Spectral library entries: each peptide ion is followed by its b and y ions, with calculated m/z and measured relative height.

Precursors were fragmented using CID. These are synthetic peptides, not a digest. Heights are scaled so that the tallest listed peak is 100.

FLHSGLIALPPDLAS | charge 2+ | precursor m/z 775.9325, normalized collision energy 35
261.160	1	b2
290.171	1	y3
398.219	1	b3
405.198	1	y4
420.242	1	b8++
485.251	1	b4
502.251	1	y5
525.311	1	b10++
542.272	1	b5
573.837	1	b11++
599.304	100	y6
631.351	10	b12++
655.356	2	b6
687.893	12	b13++
702.398	1	y14++
712.388	6	y7
723.411	34	b14++
768.440	1	b7
783.425	1	y8
839.477	10	b8
896.509	1	y9
952.561	95	b9
1009.593	1	y10
1049.614	2	b10
1066.614	1	y11
1146.667	1	b11
1153.646	1	y12
1261.694	1	b12
1290.705	1	y13
1374.778	1	b13
1403.789	1	y14

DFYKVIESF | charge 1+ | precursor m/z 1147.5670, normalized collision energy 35
382.161	1	y3
426.166	17	b3
495.245	1	y4
554.261	23	b4
594.313	1	y5
653.329	88	b5
722.408	16	y6
766.413	92	b6
885.472	13	y7
895.456	100	b7
982.488	89	b8
1032.540	20	y8

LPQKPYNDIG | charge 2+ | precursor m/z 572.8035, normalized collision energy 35
189.123	3	y2
211.144	4	b2
282.679	1	b5++
304.150	1	y3
339.203	4	b3
403.706	1	y7++
418.193	1	y4
421.232	6	b7++
467.298	16	b4
467.735	16	y8++
478.745	91	b8++
516.261	100	y9++
535.287	94	b9++
564.350	6	b5
581.257	1	y5
678.309	13	y6
727.414	5	b6
806.404	12	y7
841.457	7	b7
934.463	8	y8
956.484	20	b8
1031.516	2	y9
1069.568	1	b9

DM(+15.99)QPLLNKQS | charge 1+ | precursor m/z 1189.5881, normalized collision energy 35
362.203	1	y3
391.128	2	b3
476.246	10	y4
488.181	1	b4
589.330	9	y5
601.265	8	b5
702.414	2	y6
714.349	28	b6
799.467	70	y7
828.392	19	b7
927.526	3	y8
956.487	10	b8
1074.561	100	y9
1084.546	79	b9

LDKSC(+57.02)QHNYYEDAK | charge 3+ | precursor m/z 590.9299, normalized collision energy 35
167.092	1	y3++
179.110	1	b3++
218.150	18	y2
229.118	4	b2
231.613	1	y4++
302.642	1	b5++
313.145	1	y5++
333.177	6	y3
357.213	3	b3
366.671	3	b6++
394.677	3	y6++
435.200	7	b7++
444.245	5	b4
451.698	4	y7++
462.219	5	y4
492.222	14	b8++
520.228	14	y8++
573.753	88	b9++
584.257	6	y9++
604.276	2	b5
625.283	11	y5
655.285	7	b10++
664.272	10	y10++
707.788	45	y11++
719.806	10	b11++
732.334	8	b6
771.836	28	y12++
777.320	100	b12++
788.346	13	y6
812.838	15	b13++
829.349	15	y13++
869.393	3	b7
902.389	9	y7
983.436	8	b8
1039.448	1	y8
1146.500	1	b9
1167.506	1	y9
1327.537	1	y10

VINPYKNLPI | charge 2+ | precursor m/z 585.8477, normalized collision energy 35
213.160	9	b2
229.155	48	y2
327.203	21	b3
342.239	2	y3
358.211	1	b6++
374.224	1	y6++
415.232	1	b7++
422.750	4	y7++
424.255	2	b4
456.282	1	y4
471.774	5	b8++
479.771	53	y8++
520.300	28	b9++
536.313	3	y9++
587.319	1	b5
715.414	2	b6
747.440	3	y6
829.457	3	b7
844.493	60	y7
942.541	100	b8
958.536	35	y8
1039.594	1	b9
1071.620	1	y9

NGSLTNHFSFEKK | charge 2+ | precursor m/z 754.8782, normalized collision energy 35
259.104	6	b3
275.208	20	y2
362.672	2	b7++
372.188	6	b4
393.213	10	y6++
404.250	5	y3
436.206	4	b8++
473.235	6	b5
551.319	30	y4
553.257	11	b10++
569.288	8	y9++
587.278	11	b6
617.778	10	b11++
625.830	26	y10++
638.351	26	y5
669.346	38	y11++
681.826	20	b12++
697.857	100	y12++
724.337	40	b7
785.419	19	y6
871.406	17	b8
922.478	15	y7
958.438	12	b9
1036.521	25	y8
1105.506	10	b10
1137.569	48	y9
1234.549	53	b11
1250.653	13	y10
1337.685	2	y11
1362.644	12	b12

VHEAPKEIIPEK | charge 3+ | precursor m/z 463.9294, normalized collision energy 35
147.113	11	y1
187.108	1	y3++
219.111	1	b4++
237.135	55	b2
276.155	3	y2
300.192	1	y5++
331.685	11	b6++
364.713	2	y6++
366.177	23	b3
373.208	100	y3
396.206	22	b7++
428.761	10	y7++
437.214	30	b4
452.748	46	b8++
477.287	16	y8++
486.292	30	y4
509.290	27	b9++
512.805	30	y9++
534.267	14	b5
557.816	5	b10++
577.327	97	y10++
599.376	41	y5
622.338	39	b11++
645.856	51	y11++
662.362	25	b6
728.419	33	y6
791.405	3	b7
856.514	1	y7
904.489	5	b8
953.567	2	y8
1017.573	13	b9
1024.604	1	y9
1153.646	1	y10